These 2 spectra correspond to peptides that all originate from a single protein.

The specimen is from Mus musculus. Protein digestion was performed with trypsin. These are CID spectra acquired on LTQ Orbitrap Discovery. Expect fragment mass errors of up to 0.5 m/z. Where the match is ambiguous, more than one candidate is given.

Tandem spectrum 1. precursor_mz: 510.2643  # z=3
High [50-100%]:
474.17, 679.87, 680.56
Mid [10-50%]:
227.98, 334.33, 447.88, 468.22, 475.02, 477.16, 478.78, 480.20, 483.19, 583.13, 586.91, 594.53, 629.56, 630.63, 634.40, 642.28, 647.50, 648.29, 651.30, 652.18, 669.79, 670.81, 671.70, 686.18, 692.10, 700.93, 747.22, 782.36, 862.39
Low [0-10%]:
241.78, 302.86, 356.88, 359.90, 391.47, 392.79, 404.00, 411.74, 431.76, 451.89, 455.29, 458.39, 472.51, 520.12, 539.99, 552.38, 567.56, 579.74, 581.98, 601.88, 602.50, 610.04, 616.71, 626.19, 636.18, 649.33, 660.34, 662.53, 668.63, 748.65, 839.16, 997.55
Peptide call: (+57.02)-IGEKYVDM(+15.99)SAKSK (85%); else anything else (15%)
Interpreted peaks: 334.33 [y6++]; 782.36 [y7]; 586.91 [y10++]; 651.30 [y11++]; 679.87 [y12++]; 227.98 [b2]; 862.39 [b7]; 431.76 [b7++]; 692.10 [b12++]; 670.81 [y12-H2O++]; 468.22 [b4-NH3]; 648.29 [b5 or b11++]

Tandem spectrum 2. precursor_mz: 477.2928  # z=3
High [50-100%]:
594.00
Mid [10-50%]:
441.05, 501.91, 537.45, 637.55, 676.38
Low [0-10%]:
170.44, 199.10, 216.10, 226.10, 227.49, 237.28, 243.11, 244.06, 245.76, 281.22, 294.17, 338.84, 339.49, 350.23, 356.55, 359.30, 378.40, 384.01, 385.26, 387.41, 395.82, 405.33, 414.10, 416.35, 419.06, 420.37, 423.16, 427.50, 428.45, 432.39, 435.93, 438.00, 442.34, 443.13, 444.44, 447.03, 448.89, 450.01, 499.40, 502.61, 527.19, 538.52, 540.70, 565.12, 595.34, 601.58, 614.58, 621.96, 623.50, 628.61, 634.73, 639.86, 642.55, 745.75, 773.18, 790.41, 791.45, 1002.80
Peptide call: (+57.02)-VSLAVLNPYIKR (85%); else anything else (15%)
Interpreted peaks: 676.38 [y5]; 338.84 [y5++]; 790.41 [y6]; 395.82 [y6++]; 501.91 [y8++]; 537.45 [y9++]; 594.00 [y10++]; 637.55 [y11++]; 244.06 [b2]; 527.19 [b5]; 226.10 [b2-H2O]; 216.10 [a2]; 791.45 [y6 isotope]

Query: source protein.
ATP synthase peripheral stalk subunit OSCP, mitochondrial (Atp5po, Q9DB20).

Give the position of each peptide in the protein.
VSLAVLNPYIKR (74-85), IGEKYVDMSAKSK (189-201).

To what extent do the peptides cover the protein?
The peptides include 25 of the 213 residues of the protein (12%).